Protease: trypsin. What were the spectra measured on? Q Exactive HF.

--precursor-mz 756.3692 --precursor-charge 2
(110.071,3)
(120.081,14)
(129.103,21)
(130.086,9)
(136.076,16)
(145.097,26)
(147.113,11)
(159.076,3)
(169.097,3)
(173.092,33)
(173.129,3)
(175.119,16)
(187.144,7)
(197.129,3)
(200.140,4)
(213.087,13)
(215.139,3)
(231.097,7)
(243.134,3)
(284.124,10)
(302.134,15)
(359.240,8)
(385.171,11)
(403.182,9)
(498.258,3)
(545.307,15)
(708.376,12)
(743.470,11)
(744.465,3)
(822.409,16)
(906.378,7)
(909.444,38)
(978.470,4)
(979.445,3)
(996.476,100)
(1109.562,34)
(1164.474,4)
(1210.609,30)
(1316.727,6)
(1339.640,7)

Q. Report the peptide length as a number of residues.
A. 14 residues.

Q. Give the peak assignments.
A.
996.48  y9
909.44  y8
1109.56  y10
173.09  b2
1210.61  y11
145.10  a2
136.08  Imm-Y
175.12  y1
822.41  y7
545.31  y5
302.13  b3
213.09  internal-Q[+0.9840]T-H2O
385.17  b4-H2O
284.12  b3-H2O
403.18  b4
359.24  y3
1339.64  y12
187.14  internal-TL-CO
231.10  internal-Q[+0.9840]T
978.47  y9-H2O
215.14  internal-TL
197.13  internal-TL-H2O
979.45  y9-NH3
498.26  b5-H2O
243.13  internal-EL

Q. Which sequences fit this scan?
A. TAQ[+0.9840]TLSSNYGELAR - very strong